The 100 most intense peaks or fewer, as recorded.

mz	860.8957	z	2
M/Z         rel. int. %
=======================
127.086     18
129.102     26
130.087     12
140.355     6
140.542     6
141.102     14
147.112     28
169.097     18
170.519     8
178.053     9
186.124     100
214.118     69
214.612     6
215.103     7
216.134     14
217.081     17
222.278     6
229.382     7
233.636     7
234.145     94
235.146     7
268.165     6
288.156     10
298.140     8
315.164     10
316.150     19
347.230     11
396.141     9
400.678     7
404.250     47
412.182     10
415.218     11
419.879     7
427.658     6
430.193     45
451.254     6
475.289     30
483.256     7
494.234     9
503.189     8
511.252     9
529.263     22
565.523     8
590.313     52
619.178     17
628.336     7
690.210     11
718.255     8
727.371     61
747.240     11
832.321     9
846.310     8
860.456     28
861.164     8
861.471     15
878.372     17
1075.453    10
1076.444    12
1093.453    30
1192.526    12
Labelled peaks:
* 147.11 = y1+ +K
* 234.15 = y2+ +S
* 347.23 = y3+ +I
* 404.25 = y4+ +G
* 475.29 = y5+ +A
* 590.31 = y6+ +D
* 727.37 = y7+ +H
* 878.37 = y8+ +C(+47.98)
* 1093.45 = y10+ +NT
* 1192.53 = y11+ +V
* 214.12 = b2+ +NV
* 315.16 = b3+ +T
* 430.19 = b4+ +D
* 529.26 = b5+ +V
* 628.34 = b6+ +V
* 129.10 = y1-H2O+
* 130.09 = y1-NH3+
* 216.13 = y2-H2O+
* 1075.45 = y10-H2O+
* 1076.44 = y10-NH3+
* 298.14 = b3-NH3+
* 412.18 = b4-H2O+
* 511.25 = b5-H2O+
* 186.12 = a2+
* 215.10 = int(DV)
* 217.08 = int(TD)
* 316.15 = int(VTD)
* 415.22 = int(VTDV)
* 235.15 = y2+ isotope
Candidates: {"NVTDVVNTC(+47.98)HDAGISK": "90%"}
Formula: C68H113N21O29S
Calculated monoisotopic mass: 1719.7734 Da
Precursor mass error: +2.0 ppm
Bonds covered: 13 of 15
Source protein: RNA-splicing ligase RtcB homolog (Rtcb, Q6AYT3)
Organism: Rattus norvegicus
Observed mass: 1719.777 Da
Order taken from the database: N1-V2, N7-T8

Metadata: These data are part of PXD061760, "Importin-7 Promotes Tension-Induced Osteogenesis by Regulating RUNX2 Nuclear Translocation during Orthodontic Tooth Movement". The specimen is from Rattus norvegicus. Experimental condition: material: bone marrow mesenchymal stem cells (lysate); pull-down: anti-IPO7 antibody; extract: immunoprecipitate. Protein cleavage by trypsin. Recorded on Q Exactive. Fragment m/z values are singly charged equivalents where a charge could be assigned, and as recorded otherwise.